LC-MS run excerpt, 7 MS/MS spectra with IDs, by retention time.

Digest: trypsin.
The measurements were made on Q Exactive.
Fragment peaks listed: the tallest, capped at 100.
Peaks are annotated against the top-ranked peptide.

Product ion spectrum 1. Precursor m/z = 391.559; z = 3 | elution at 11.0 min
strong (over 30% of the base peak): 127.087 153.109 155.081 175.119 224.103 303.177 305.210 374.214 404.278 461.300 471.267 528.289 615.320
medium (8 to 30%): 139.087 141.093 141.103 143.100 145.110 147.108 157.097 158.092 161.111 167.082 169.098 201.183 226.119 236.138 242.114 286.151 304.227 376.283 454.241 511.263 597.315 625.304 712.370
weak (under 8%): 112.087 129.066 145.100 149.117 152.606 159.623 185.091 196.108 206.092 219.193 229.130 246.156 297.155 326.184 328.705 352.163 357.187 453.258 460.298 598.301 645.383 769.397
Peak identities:
ion	m/z
y1	175.12
y2	246.16
y3	303.18
y4	374.21
y5	471.27
y5^2	236.14
y6	528.29
y7	615.32
y8	712.37
y9	769.40
b1	404.28
b2	461.30
b4	645.38
y1-NH3	158.09
y2-NH3	229.13
y3-NH3	286.15
y4-NH3	357.19
y5-NH3	454.24
y6-NH3	511.26
y7-H2O	597.32
a1	376.28
GP-CO internal	127.09
AG internal	129.07
PA-CO internal	141.10
GP internal	155.08
PS-CO internal	157.10
PS-H2O internal	167.08
PA internal	169.10
PS internal	185.09
GPS-H2O internal	224.10
GPA internal	226.12
GPS internal	242.11
PAGA internal	297.16
imm R-NH3	112.09
Proposed peptide: [iTRAQ8plex]-VGPSGPAGAR (confidence 99%)
Molecular formula: C43[13C]7H85N16[15N]O15
Calculated monoisotopic mass: 1171.6616 Da
Share of listed intensity explained: 76%
Protein's organism: Ctenopharyngodon idella

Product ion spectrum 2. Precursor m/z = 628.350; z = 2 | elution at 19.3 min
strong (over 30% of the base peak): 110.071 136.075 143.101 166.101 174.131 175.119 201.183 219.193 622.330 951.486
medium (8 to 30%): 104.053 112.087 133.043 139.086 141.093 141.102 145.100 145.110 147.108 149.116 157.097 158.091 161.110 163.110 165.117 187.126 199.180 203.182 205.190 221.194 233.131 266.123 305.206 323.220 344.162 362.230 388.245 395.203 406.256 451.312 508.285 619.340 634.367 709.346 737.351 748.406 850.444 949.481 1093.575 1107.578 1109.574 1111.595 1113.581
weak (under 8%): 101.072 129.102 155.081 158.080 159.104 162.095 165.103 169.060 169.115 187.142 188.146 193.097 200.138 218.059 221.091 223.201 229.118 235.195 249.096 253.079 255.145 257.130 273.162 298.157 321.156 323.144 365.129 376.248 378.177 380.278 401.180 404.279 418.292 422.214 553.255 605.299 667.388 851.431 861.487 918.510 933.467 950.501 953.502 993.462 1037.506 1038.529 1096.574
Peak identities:
ion	m/z
y1	175.12
y3	395.20
y4	508.29
y5	622.33
y6	737.35
y7	850.44
b1	406.26
b3	634.37
b4	748.41
b5	861.49
b6	918.51
y1-NH3	158.09
y2-NH3	321.16
y3-NH3	378.18
y5-NH3	605.30
precursor-H2O^2	619.34
imm R-NH3	112.09
imm Y	136.08
Proposed peptide: [iTRAQ8plex]-TLDNLGYR (confidence 99%)
Molecular formula: C48[13C]7H90N15[15N]O17
Calculated monoisotopic mass: 1254.6875 Da
Share of listed intensity explained: 26%

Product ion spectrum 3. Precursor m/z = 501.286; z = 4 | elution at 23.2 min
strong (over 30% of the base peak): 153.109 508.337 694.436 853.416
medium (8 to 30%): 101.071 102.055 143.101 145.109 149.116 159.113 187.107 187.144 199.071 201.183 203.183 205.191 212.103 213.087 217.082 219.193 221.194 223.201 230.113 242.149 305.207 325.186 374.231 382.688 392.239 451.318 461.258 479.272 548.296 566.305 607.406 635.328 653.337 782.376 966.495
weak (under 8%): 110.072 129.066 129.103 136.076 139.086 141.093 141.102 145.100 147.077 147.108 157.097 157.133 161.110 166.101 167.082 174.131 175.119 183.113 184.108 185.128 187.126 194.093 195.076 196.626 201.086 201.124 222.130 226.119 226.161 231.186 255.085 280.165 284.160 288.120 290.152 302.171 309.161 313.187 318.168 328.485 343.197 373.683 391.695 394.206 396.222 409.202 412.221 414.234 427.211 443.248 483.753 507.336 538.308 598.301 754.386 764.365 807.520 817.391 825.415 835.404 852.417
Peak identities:
ion	m/z
y1	451.32
y1^2	226.16
y2	508.34
y3	607.41
y4	694.44
y5	807.52
b1	392.24
b2	479.27
b3	566.31
b4	653.34
b5	782.38
b6	853.42
b7	966.50
b2-H2O	461.26
b3-H2O	548.30
b4-H2O	635.33
b5-H2O	764.37
b6-H2O	835.40
a3	538.31
a5	754.39
a6	825.42
VG-CO internal	129.10
VG internal	157.10
AI-CO internal	157.13
SV-CO internal	159.11
IS-H2O internal	183.11
AI internal	185.13
SV internal	187.11
SE-H2O internal	199.07
EA internal	201.09
IS internal	201.12
QT-H2O internal	212.10
SE internal	217.08
QT internal	230.11
IQ internal	242.15
TIS-H2O internal	284.16
SEA internal	288.12
TIS internal	302.17
AIQ internal	313.19
IQT-H2O internal	325.19
IQT internal	343.20
AIQT internal	414.23
imm Q	101.07
imm E	102.06
Proposed peptide: [iTRAQ8plex]-SSSSEAIQTISVGK[iTRAQ8plex] (confidence 99%)
Molecular formula: C71[13C]14H148N22[15N]2O30
Calculated monoisotopic mass: 2001.1204 Da
Share of listed intensity explained: 61%
Protein's organism: Ctenopharyngodon idella

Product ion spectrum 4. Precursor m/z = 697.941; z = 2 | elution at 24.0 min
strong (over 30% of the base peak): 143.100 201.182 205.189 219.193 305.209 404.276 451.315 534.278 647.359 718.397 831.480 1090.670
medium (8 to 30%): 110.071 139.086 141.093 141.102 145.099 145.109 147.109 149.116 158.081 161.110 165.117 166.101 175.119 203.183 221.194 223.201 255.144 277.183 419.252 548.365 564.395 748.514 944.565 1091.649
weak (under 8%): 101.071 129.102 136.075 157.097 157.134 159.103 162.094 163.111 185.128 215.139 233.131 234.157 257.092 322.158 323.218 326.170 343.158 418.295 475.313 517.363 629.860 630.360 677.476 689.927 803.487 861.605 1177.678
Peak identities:
ion	m/z
y1	451.32
y2	564.40
y3	677.48
y4	748.51
y5	861.61
b1	419.25
b2	534.28
b3	647.36
b4	718.40
b5	831.48
b6	944.57
a5	803.49
cleaved tag	305.21
Proposed peptide: [iTRAQ8plex]-NDIALIK[iTRAQ8plex] (confidence 95%)
Molecular formula: C49[13C]14H111N15[15N]2O17
Calculated monoisotopic mass: 1393.8754 Da
Share of listed intensity explained: 33%

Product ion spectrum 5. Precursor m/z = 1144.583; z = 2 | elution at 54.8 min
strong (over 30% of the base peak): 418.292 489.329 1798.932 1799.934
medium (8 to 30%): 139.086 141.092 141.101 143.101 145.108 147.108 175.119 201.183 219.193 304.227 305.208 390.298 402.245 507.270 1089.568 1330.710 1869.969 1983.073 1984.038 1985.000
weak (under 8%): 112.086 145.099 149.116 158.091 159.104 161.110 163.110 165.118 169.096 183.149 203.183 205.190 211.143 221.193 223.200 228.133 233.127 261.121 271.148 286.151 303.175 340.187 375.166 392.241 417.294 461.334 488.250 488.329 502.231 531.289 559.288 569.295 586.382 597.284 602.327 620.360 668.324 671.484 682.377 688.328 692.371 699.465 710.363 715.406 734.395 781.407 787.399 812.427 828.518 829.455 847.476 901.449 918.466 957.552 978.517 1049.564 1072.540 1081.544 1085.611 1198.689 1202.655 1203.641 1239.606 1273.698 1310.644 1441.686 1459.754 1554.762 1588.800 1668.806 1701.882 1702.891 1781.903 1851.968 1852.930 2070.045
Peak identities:
ion	m/z
y1	175.12
y5	692.37
y7	918.47
y8	1081.54
y10	1239.61
y11	1310.64
y12	1441.69
y13	1554.76
y14	1668.81
y15	1781.90
b1	392.24
b2	507.27
b3	620.36
b4	734.40
b5	847.48
b6	978.52
b7	1049.56
b15	1985.00
y1-NH3	158.09
y2-H2O	286.15
y7-NH3	901.45
imm R-NH3	112.09
Proposed peptide: [iTRAQ8plex]-SDINLMASAYPEFQIER (confidence 90%)
Molecular formula: C94[13C]7H158N25[15N]O32S
Calculated monoisotopic mass: 2287.1461 Da
Share of listed intensity explained: 13%
Protein's organism: Ctenopharyngodon idella

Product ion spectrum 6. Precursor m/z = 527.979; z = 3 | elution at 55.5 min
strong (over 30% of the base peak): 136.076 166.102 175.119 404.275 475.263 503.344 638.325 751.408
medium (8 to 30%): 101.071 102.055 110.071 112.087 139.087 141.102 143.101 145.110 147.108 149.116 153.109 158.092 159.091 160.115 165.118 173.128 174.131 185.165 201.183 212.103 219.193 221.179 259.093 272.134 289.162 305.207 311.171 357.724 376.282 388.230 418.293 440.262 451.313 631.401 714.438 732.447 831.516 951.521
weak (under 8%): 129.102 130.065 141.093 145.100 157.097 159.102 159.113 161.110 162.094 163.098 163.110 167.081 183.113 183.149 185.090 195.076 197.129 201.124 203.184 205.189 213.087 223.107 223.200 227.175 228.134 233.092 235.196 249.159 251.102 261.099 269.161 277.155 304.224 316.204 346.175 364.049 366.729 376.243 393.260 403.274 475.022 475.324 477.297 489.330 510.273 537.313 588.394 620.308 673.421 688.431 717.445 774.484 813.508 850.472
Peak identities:
ion	m/z
y1	175.12
y3	289.16
y4	388.23
y5	475.26
y6	638.33
y7	751.41
y8	850.47
y9	951.52
b1	404.28
b2	503.34
b3	631.40
b4	732.45
b5	831.52
y1-NH3	158.09
y3-NH3	272.13
y6-H2O	620.31
b4-H2O	714.44
b5-H2O	813.51
a1	376.28
VG-CO internal	129.10
VG internal	157.10
TV-CO internal	173.13
TV-H2O internal	183.11
TV internal	201.12
YS-CO internal	223.11
VQ internal	228.13
YS-H2O internal	233.09
LY-CO internal	249.16
YS internal	251.10
LY internal	277.16
imm Q	101.07
imm R-NH3	112.09
imm Y	136.08
Proposed peptide: [iTRAQ8plex]-VVQTVLYSVGGR (confidence 99%)
Molecular formula: C64[13C]7H120N19[15N]O20
Calculated monoisotopic mass: 1580.9193 Da
Share of listed intensity explained: 54%
Protein's organism: Ctenopharyngodon idella

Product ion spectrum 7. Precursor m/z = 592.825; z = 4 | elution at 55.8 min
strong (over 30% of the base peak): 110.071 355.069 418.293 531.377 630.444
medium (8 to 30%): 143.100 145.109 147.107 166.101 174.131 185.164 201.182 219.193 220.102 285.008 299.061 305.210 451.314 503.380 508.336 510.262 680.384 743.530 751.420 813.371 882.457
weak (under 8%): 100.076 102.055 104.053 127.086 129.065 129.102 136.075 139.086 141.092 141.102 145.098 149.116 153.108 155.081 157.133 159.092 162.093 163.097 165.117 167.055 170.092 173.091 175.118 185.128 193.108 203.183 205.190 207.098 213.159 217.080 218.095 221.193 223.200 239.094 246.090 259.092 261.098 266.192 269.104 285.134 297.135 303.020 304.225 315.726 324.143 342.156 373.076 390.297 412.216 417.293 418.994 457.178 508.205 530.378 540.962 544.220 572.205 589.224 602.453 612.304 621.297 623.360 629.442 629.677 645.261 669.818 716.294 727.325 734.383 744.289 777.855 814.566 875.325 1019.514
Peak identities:
ion	m/z
y1	451.31
y2	508.34
y3	623.36
y4	680.38
y5	751.42
y6	882.46
y7	1019.51
y7^2	510.26
y9^2	612.30
y10^2	669.82
y11^2	727.33
y12^2	777.86
y13^2	813.37
b1	418.29
b2	531.38
b3	630.44
b4	743.53
b5	814.57
y5-NH3	734.38
a1	390.30
a2	503.38
a3	602.45
AG internal	129.07
AT-H2O internal	155.08
LA-CO internal	157.13
AT internal	173.09
LA internal	185.13
LV-CO internal	185.16
LV internal	213.16
TD internal	217.08
HM internal	269.10
FH internal	285.13
GFH internal	342.16
DGFH internal	457.18
imm M	104.05
imm H	110.07
cleaved tag	305.21
Proposed peptide: [iTRAQ8plex]-LLVLATDDGFHMAGDGK[iTRAQ8plex] (confidence 99%)
Molecular formula: C91[13C]14H170N26[15N]2O31S
Calculated monoisotopic mass: 2367.2718 Da
Share of listed intensity explained: 58%
Protein's organism: Ctenopharyngodon idella